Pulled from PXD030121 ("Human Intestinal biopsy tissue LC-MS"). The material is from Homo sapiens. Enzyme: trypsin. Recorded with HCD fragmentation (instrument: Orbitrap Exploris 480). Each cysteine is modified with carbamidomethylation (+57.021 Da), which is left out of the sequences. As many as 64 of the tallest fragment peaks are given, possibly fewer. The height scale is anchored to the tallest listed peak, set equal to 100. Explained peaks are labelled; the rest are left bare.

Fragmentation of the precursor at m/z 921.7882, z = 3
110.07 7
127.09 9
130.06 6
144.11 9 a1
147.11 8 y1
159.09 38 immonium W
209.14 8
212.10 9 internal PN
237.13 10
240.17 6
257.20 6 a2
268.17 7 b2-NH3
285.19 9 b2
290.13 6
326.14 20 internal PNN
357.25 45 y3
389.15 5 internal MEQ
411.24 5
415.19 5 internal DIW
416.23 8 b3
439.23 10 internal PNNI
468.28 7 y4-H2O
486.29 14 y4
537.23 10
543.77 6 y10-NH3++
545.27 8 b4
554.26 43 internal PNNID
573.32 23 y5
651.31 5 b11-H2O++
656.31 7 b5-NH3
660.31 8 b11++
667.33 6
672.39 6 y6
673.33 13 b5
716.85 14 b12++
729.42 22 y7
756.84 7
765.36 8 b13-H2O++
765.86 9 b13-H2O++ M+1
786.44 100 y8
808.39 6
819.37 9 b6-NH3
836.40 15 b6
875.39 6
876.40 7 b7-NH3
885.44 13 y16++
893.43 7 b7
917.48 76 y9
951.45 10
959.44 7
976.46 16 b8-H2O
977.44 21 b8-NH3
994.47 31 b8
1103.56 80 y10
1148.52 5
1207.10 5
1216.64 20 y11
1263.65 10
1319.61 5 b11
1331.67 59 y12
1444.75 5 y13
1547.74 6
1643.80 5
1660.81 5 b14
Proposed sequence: [Carbamyl]-KLMEQYGTPNNIDIWMGGVSEPLK
P(correct): 65%
Close rivals: K[Carbamyl]LMEQYGTPNNIDIWMGGVSEPLK (confidence 25%)
The doubt is over which residue is modified.
Protein: Myeloperoxidase (MPO, P05164)
Protein's organism: Homo sapiens
Observed mass: 2762.343 Da